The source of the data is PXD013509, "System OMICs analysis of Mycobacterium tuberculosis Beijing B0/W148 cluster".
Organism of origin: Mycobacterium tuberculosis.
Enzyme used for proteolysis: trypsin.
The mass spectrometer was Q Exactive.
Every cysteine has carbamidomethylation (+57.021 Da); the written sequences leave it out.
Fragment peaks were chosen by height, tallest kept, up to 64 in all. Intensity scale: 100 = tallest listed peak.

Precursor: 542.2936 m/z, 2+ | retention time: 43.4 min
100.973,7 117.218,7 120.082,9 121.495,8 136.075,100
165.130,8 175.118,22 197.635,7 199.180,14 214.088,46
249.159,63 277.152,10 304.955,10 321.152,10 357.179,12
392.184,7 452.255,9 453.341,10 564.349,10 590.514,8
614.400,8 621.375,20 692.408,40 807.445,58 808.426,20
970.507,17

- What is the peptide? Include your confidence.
  LYDAGLIYR (confidence 99%)

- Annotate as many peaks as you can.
  y1+ = 175.12, y4+ = 564.35, y5+ = 621.38, y6+ = 692.41, y7+ = 807.45, y8+ = 970.51, b2+ = 277.15, b3+ = 392.18, y2-NH3+ = 321.15, a2+ = 249.16, int(DAGL) = 357.18, imm. Y = 136.08

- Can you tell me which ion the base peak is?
  The ion imm. Y gives the peak at m/z 136.075; it corresponds to the immonium ion of tyrosine.

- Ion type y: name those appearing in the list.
  y1, y4, y5, y6, y7 and y8.

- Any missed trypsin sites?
  Zero missed sites.

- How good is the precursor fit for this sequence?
  The theoretical m/z is 542.2953, which gives an error of -3.1 ppm.